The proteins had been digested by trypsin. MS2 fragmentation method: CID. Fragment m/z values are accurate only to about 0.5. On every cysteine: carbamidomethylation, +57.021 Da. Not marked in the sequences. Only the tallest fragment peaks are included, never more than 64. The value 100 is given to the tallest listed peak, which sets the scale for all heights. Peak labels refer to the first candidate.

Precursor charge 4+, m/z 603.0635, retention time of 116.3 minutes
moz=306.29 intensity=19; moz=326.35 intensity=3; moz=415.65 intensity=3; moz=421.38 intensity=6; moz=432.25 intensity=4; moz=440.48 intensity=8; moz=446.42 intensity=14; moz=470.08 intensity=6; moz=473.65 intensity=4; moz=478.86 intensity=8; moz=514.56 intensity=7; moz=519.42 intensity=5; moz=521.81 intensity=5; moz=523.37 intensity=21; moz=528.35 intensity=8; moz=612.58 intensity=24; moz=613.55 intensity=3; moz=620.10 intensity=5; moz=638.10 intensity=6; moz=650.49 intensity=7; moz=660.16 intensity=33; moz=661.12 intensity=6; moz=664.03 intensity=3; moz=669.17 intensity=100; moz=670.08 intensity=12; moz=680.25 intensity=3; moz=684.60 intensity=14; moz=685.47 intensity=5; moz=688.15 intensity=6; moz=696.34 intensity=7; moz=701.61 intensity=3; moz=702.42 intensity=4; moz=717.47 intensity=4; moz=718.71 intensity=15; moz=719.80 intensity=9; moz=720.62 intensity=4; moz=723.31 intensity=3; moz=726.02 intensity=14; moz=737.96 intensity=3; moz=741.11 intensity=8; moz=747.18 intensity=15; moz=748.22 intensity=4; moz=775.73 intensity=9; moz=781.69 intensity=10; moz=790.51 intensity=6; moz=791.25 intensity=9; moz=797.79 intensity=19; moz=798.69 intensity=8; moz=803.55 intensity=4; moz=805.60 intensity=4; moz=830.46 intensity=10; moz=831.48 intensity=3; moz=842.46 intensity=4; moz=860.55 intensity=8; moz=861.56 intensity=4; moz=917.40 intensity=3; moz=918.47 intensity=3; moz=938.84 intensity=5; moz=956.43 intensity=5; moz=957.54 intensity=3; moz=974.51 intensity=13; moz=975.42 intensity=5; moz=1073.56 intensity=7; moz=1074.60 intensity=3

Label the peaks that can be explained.
y2 +MR (306.29), y3 +D (421.38), y7 (803.55), y8 +G (860.55), y11^2+ +ILH (612.58), y12^2+ +L (669.17), y12^3+ (446.42), y13^2+ +V (718.71), y14^2+ +G (747.18), y15^2+ +S (790.51), y20^3+ (726.02), b6 (701.61), b7 +E (830.46), b8 +S (917.40), b9 +G (974.51), b10 +V (1073.56), b12^2+ +LI (650.49), b14^2+ +LH (775.73), y8-18 (842.46), y12-18^2+ (660.16), y15-18^2+ (781.69), b7 isotope (831.48), y8 isotope (861.56), b9 isotope (975.42), b10 isotope (1074.60)

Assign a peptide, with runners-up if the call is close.
SFIHDTESGVLILHGPTALDMR [99%]

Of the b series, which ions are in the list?
b6, b7, b8, b9, b10, b12 and b14.

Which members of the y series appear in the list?
y2, y3, y7, y8, y11, y12, y13, y14, y15 and y20.

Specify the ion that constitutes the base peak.
At m/z 669.17 the ion is y12^2+, which denotes the last 12 residues (LILHGPTALDMR), charge 2+.

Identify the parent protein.
PLD phosphodiesterase domain-containing protein (Bd1257, Q6MNJ6, Bdellovibrio bacteriovorus), residues 675 to 696.